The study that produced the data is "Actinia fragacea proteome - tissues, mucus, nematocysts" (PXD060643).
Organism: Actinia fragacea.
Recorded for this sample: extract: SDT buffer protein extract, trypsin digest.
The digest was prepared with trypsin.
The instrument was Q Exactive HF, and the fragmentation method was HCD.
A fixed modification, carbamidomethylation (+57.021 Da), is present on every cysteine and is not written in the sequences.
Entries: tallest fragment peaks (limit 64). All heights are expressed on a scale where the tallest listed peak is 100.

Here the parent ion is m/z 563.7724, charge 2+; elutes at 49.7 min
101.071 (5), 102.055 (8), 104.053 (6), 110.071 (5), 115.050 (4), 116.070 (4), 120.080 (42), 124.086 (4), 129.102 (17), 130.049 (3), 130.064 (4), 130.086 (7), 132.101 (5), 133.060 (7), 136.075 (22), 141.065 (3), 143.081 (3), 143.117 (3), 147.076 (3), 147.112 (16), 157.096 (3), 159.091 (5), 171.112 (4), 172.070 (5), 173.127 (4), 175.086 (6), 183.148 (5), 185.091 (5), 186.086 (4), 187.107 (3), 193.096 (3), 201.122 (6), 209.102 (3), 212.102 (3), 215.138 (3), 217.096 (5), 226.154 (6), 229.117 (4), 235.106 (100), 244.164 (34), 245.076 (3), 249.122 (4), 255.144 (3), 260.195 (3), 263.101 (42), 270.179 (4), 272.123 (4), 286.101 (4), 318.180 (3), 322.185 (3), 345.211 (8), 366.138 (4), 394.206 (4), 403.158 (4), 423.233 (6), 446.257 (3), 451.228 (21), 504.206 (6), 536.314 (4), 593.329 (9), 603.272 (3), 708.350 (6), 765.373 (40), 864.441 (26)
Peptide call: DFVGDFTTPK [firm]
PTMs: none
Monoisotopic mass: 1125.5342 Da
Backbone bonds with an ion: 8 of 9
From protein: beta-N-acetylhexosaminidase (LOC116300351, A0A6P8IF06)
Measured neutral mass: 1125.530 Da
Termini: one end was not made by the enzyme
Assigned peaks: 147.112 (y1), 244.164 (y2), 345.211 (y3), 446.257 (y4), 593.329 (y5), 708.350 (y6), 765.373 (y7), 864.441 (y8), 263.101 (b2), 129.102 (y1-H2O), 130.086 (y1-NH3), 226.154 (y2-H2O), 235.106 (a2), 157.096 (internal-VG), 249.122 (internal-FT), 272.123 (internal-VGD), 120.080 (immonium F)